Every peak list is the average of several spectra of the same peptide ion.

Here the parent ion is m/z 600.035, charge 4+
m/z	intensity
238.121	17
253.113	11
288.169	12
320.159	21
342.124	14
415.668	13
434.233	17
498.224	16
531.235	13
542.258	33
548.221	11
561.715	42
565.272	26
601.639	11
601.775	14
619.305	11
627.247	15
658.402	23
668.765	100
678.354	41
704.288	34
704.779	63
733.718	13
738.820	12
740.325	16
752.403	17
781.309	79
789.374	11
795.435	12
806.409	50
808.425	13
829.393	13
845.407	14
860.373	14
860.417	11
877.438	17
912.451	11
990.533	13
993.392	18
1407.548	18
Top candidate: YHHEVDPDEVN[+0.9840]ALAQLMTWK
Chance of being right: 99%
Modifications: deamidation on N11 | Calculated monoisotopic mass: 2396.1107 Da | Bond coverage: 10 of 19 | Order not fixed by the main ion series: Y1-D6, P7-D8, V10-N11, T18-K20
Marked peaks: y3 at 434.233; y4 at 565.272; y5 at 678.354; y6 at 806.409; y7 at 877.438; y8 at 990.533; b6 at 781.309; b8 at 993.392; b9(2+) at 561.715; b11(2+) at 668.765; b12 at 1407.548; b12(2+) at 704.288; b14(3+) at 531.235; b15(2+) at 860.373; y6-NH3 at 789.374; y7-NH3 at 860.417; internal-PDE at 342.124; internal-PDEVN[+0.9840]A at 627.247

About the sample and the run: organism=Zea mays. Ions fragmented via CID.